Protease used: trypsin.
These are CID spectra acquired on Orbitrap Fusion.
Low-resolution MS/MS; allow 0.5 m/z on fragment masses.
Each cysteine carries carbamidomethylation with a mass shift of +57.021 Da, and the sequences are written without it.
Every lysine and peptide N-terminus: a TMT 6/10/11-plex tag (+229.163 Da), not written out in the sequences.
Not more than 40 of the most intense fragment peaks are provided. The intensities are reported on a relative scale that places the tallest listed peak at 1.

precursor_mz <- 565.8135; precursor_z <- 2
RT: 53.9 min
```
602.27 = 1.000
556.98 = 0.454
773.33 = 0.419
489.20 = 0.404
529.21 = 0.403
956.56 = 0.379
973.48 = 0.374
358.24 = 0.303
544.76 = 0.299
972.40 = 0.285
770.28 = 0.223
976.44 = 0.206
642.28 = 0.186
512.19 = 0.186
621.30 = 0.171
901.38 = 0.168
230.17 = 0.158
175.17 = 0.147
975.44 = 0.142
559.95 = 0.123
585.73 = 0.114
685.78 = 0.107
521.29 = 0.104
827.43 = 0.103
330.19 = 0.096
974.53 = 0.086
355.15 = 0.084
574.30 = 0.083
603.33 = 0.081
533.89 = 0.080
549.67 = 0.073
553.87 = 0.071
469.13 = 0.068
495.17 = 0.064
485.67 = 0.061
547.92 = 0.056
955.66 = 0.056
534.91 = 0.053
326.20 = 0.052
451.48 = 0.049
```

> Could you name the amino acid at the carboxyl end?
Arginine [R].

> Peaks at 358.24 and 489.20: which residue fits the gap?
Measured gap 130.96 versus residue mass 131.04: a match to methionine (M).

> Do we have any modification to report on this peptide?
No, none to report.

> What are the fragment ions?
175.17 = y1 | 529.21 = y5 | 642.28 = y6 | 773.33 = y7 | 358.24 = b1 | 489.20 = b2 | 602.27 = b3 | 770.28 = b5 | 827.43 = b6 | 956.56 = b7 | 512.19 = y5-NH3 | 330.19 = a1 | 574.30 = a3 | 556.98 = precursor-H2O++ | 603.33 = b3 13C

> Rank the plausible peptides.
- QMIPAGER 99%

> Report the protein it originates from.
Uncharacterized protein (PAPYR_7429, A0ABQ8UD02), residues 136 to 143.